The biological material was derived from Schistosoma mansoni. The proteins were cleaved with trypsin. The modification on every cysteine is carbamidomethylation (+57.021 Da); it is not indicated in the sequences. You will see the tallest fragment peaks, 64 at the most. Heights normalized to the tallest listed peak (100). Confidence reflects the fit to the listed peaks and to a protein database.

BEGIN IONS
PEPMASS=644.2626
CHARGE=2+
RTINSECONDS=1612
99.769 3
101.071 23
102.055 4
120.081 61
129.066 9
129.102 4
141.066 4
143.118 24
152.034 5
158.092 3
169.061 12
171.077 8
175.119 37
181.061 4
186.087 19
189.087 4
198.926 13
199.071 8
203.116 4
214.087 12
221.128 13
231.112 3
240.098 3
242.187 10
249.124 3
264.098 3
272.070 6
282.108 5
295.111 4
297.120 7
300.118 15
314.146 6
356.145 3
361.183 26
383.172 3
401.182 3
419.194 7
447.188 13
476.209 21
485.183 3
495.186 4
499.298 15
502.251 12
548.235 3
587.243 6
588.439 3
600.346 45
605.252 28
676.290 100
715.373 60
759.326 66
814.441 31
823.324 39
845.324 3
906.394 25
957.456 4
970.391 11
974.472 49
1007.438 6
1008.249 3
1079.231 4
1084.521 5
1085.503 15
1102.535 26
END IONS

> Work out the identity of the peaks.
175.12  y1
361.18  y3
476.21  y4
605.25  y5
676.29  y6
823.32  y7
970.39  y8
158.09  y1-NH3
587.24  y5-H2O
759.33  y7-CH4SO
906.39  y8-CH4SO
1007.44  y9-CH4SO
199.07  b2-H2O
300.12  b3-H2O
447.19  b4-H2O
548.24  b5-CH4SO
102.06  a1
189.09  a2
120.08  Imm-F

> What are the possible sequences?
ESTFM[Oxidation]AEDADR
How sure: 0.99
Probably mixed in: GQQCVDTGGPIR (2+), giving b2 186.09, b3 314.15, y5 499.30, y6 600.35, y7 715.37, y8 814.44, y9 974.47, y10 1102.54